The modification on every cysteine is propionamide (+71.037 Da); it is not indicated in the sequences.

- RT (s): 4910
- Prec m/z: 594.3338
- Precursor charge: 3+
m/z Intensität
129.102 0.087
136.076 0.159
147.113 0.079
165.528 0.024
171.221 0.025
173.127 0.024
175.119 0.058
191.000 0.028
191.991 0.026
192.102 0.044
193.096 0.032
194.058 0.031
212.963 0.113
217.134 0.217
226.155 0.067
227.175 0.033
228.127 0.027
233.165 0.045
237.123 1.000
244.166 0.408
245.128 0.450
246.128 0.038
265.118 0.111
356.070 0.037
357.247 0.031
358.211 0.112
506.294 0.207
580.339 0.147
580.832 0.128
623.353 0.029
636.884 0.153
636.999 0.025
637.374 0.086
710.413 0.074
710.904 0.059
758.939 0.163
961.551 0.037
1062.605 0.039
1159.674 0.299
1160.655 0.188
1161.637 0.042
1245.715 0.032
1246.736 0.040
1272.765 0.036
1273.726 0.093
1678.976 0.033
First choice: TYPFLPTVVDGVLLPK plus a sodium ion in place of a proton (+21.982 Da), site not determined
Est. probability: 0.90
Observed mass: 1779.980 Da
Matched peaks: 129.10 (y1-H2O), 136.08 (Imm-Y), 147.11 (y1), 217.13 (int PF-CO), 226.16 (y2-H2O), 227.18 (int LL), 237.12 (a2), 244.17 (y2), 245.13 (int PF), 265.12 (b2), 357.25 (y3), 358.21 (int PFL), 506.29 (y14 3+), 580.34 (y11 2+), 636.88 (y12 2+), 710.41 (y13 2+), 758.94 (y14 2+), 961.55 (y9), 1062.61 (y10), 1159.67 (y11), 1272.77 (y12)

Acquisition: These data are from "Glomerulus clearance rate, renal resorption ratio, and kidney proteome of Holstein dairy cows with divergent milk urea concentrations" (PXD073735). Sample: Bos taurus. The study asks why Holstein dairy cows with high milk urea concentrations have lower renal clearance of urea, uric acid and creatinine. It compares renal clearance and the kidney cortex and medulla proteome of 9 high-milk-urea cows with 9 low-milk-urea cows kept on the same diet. Experimental condition: strain: German Holstein; material: kidney cortex and medulla; medium: total mixed ration, 15% crude protein. Proteins were cut into peptides with trypsin. Run on Q Exactive HF.